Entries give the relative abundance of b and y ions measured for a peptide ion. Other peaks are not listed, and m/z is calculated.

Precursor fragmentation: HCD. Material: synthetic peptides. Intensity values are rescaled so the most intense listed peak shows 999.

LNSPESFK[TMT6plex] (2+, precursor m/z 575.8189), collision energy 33
picco 228.134 int. 370 b2
picco 315.166 int. 160 b3
picco 376.276 int. 430 y1
picco 418.739 int. 809 y5 2+
picco 462.255 int. 210 y6 2+
picco 523.344 int. 470 y2
picco 610.376 int. 999 y3
picco 739.419 int. 380 y4
picco 836.472 int. 769 y5
picco 923.504 int. 270 y6
picco 1037.547 int. 20 y7

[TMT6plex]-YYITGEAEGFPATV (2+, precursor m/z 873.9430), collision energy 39
picco 118.086 int. 50 y1
picco 219.134 int. 639 y2
picco 290.171 int. 90 y3
picco 387.224 int. 609 y4
picco 393.234 int. 529 b1
picco 556.297 int. 839 b2
picco 669.381 int. 839 b3
picco 770.429 int. 569 b4
picco 827.450 int. 370 b5
picco 956.493 int. 999 b6
picco 1027.530 int. 420 b7
picco 1156.572 int. 390 b8
picco 1213.594 int. 759 b9
picco 1360.662 int. 150 b10

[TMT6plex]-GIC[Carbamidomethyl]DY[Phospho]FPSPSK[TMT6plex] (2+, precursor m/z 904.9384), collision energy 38
picco 287.192 int. 420 b1
picco 376.276 int. 420 y1
picco 400.276 int. 390 b2
picco 463.308 int. 110 y2
picco 560.361 int. 999 y3
picco 647.393 int. 170 y4
picco 675.333 int. 919 b4
picco 744.445 int. 849 y5
picco 891.514 int. 170 y6
picco 918.363 int. 280 b5
picco 1065.431 int. 250 b6
picco 1134.543 int. 70 y7
picco 1162.484 int. 30 b7
picco 1249.516 int. 60 b8
picco 1409.601 int. 20 y9

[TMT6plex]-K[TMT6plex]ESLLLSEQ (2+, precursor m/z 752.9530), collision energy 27
picco 147.076 int. 285 y1
picco 363.151 int. 71 y3
picco 458.797 int. 143 b4 2+
picco 476.235 int. 71 y4
picco 515.339 int. 428 b5 2+
picco 571.881 int. 856 b6 2+
picco 615.397 int. 428 b7 2+
picco 679.918 int. 999 b8 2+
picco 1029.671 int. 71 b5
picco 1142.755 int. 71 b6

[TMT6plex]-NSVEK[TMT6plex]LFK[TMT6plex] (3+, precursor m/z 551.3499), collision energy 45
picco 344.213 int. 809 b1
picco 376.276 int. 949 y1
picco 431.245 int. 979 b2
picco 497.347 int. 200 y4 2+
picco 508.811 int. 360 b5 2+
picco 523.344 int. 999 y2
picco 530.314 int. 569 b3
picco 561.868 int. 130 y5 2+
picco 565.353 int. 190 b6 2+
picco 611.402 int. 80 y6 2+
picco 636.428 int. 699 y3
picco 638.887 int. 70 b7 2+
picco 654.918 int. 140 y7 2+
picco 659.356 int. 899 b4
picco 993.686 int. 50 y4
picco 1016.614 int. 40 b5
picco 1129.698 int. 10 b6
picco 1276.767 int. 10 b7

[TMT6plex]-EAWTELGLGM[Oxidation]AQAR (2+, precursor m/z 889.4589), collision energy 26
picco 175.119 int. 500 y1
picco 359.213 int. 999 b1
picco 430.250 int. 999 b2
picco 616.329 int. 999 b3
picco 846.419 int. 999 b5
picco 959.504 int. 999 b6
picco 1129.609 int. 500 b8